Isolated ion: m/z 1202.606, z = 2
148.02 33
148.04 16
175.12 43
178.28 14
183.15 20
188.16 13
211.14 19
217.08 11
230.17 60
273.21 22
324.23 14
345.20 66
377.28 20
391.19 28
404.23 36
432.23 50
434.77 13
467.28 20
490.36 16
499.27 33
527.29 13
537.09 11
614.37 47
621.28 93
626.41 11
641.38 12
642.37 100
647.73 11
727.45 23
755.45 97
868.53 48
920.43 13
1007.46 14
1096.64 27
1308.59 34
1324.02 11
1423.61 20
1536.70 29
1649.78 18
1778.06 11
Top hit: [TMT6plex]-DSPILILDEATSALDTESER [90%]
Modifications: a TMT 6/10/11-plex tag on the N-terminus | Elemental formula: C99[13C]4H171N24[15N]O40 | Monoisotopic mass: 2403.2220 Da | Cleavages seen: 12 of 19 | Precursor neutral mass: 2403.197 Da
Fragment assignments:
  175.12 y1
  391.19 y3
  621.28 y5
  920.43 y8
  1007.46 y9
  1308.59 y12
  1423.61 y13
  1536.70 y14
  1649.78 y15
  345.20 b1
  432.23 b2
  642.37 b4
  755.45 b5
  868.53 b6
  1096.64 b8
  404.23 a2
  614.37 a4
  727.45 a5
  183.15 internal-PI-CO
  211.14 internal-PI
  217.08 internal-DT
  324.23 internal-PIL
  230.17 whole tag

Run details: Peptides were generated by digestion with trypsin. Source instrument: Orbitrap Fusion Lumos.